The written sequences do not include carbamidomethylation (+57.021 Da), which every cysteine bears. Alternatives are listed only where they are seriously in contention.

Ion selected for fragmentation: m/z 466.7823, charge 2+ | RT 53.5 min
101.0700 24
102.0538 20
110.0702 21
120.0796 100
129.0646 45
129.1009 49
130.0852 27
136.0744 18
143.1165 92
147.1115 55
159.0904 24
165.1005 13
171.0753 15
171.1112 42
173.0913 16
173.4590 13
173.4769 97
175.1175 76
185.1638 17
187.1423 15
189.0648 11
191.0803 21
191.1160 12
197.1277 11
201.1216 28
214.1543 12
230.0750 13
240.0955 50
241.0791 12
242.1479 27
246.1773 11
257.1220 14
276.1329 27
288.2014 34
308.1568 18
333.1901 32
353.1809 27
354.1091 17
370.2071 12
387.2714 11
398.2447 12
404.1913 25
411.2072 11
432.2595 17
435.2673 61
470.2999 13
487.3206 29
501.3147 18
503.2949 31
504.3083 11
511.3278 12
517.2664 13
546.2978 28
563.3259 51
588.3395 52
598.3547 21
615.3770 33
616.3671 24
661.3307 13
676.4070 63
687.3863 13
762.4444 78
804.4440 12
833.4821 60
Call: VAFQQLVK, 0.99
Monoisotopic mass: 931.5491 Da | Cleavages seen: 6 of 7 | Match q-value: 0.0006
Annotation:
101.0700 24 imm Q
102.0538 20 n/a
110.0702 21 n/a
120.0796 100 imm F
129.0646 45 n/a
129.1009 49 y1-H2O
130.0852 27 y1-NH3
136.0744 18 n/a
143.1165 92 a2
147.1115 55 y1
159.0904 24 n/a
165.1005 13 n/a
171.0753 15 n/a
171.1112 42 b2
173.0913 16 n/a
173.4590 13 n/a
173.4769 97 n/a
175.1175 76 n/a
185.1638 17 n/a
187.1423 15 n/a
189.0648 11 n/a
191.0803 21 n/a
191.1160 12 n/a
197.1277 11 n/a
201.1216 28 n/a
214.1543 12 n/a
230.0750 13 n/a
240.0955 50 n/a
241.0791 12 n/a
242.1479 27 n/a
246.1773 11 y2
257.1220 14 n/a
276.1329 27 n/a
288.2014 34 n/a
308.1568 18 n/a
333.1901 32 n/a
353.1809 27 n/a
354.1091 17 n/a
370.2071 12 internal QQL
387.2714 11 n/a
398.2447 12 n/a
404.1913 25 internal FQQ
411.2072 11 n/a
432.2595 17 n/a
435.2673 61 n/a
470.2999 13 n/a
487.3206 29 y4
501.3147 18 n/a
503.2949 31 n/a
504.3083 11 n/a
511.3278 12 n/a
517.2664 13 n/a
546.2978 28 n/a
563.3259 51 n/a
588.3395 52 n/a
598.3547 21 y5-NH3
615.3770 33 y5
616.3671 24 n/a
661.3307 13 n/a
676.4070 63 n/a
687.3863 13 n/a
762.4444 78 y6
804.4440 12 n/a
833.4821 60 y7

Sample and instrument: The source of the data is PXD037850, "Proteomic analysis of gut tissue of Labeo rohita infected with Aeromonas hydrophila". The analysed material came from Labeo rohita. Recorded for this sample: material: intestine tissue; treatment: vehicle (PBS injection); time: 48 hours post infection. Enzyme used for proteolysis: trypsin. The mass spectrometer used was Orbitrap Fusion, with HCD as the fragmentation method.